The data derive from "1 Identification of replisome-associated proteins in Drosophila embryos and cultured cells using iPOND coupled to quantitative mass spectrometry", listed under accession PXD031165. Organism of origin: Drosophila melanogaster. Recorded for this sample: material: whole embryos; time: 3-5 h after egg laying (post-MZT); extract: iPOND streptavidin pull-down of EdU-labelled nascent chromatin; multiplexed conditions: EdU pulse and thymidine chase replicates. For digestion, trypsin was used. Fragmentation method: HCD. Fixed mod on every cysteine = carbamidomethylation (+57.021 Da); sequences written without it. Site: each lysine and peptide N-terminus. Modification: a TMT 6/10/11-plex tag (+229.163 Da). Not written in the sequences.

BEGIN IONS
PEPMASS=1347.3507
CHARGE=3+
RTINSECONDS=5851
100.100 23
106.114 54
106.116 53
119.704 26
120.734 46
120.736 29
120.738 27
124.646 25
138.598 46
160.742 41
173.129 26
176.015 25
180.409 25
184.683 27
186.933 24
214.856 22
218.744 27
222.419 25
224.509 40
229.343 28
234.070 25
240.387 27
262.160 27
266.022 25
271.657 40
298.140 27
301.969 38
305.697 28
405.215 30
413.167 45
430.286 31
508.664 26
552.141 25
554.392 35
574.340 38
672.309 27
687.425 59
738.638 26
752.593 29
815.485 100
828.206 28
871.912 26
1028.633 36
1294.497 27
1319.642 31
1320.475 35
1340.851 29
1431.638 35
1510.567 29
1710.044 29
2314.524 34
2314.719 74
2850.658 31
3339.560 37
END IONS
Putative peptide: TVSGIQVIPAEDVASIEDIITIDPDCYELDLNHR
Probability correct: 60%
Ions assigned: 430.286 (b2), 574.340 (b4), 687.425 (b5), 815.485 (b6), 1431.638 (y11)